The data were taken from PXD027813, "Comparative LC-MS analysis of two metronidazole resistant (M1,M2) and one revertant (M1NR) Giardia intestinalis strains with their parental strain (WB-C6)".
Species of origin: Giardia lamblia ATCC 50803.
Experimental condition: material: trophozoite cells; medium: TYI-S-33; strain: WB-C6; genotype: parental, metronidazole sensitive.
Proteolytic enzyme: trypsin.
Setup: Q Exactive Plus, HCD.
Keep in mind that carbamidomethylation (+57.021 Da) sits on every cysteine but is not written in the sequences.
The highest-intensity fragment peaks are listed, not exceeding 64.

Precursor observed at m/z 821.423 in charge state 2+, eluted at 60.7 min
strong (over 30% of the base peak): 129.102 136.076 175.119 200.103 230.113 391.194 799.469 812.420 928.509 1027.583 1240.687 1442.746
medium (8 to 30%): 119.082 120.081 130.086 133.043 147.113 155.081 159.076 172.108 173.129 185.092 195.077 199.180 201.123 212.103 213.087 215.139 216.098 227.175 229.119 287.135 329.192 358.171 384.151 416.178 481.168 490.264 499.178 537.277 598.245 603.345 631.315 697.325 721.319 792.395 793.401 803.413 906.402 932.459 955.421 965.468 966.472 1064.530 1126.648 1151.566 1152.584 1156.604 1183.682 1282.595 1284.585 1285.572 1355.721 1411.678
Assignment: QASN[Deamidated]GGVVEPVLVSER, 0.99
Modified residues: deamidation on N4
Molecular formula: C69H116N20O26
Calculated mass: 1640.8370 Da
Bonds covered: 11 of 15
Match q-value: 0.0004
Observed mass: 1640.831 Da
Identified fragments: 159.076 (internal-AS), 172.108 (a2), 175.119 (y1), 200.103 (b2), 201.123 (internal-VE-28), 229.119 (internal-VE), 287.135 (b3), 384.151 (b4-18), 391.194 (y3), 490.264 (y4), 499.178 (b6-17), 598.245 (b7-17), 603.345 (y5), 799.469 (y7), 812.420 (precursor-18^2), 928.509 (y8), 1027.583 (y9), 1126.648 (y10), 1152.584 (b12), 1240.687 (y12), 1355.721 (y13), 1442.746 (y14)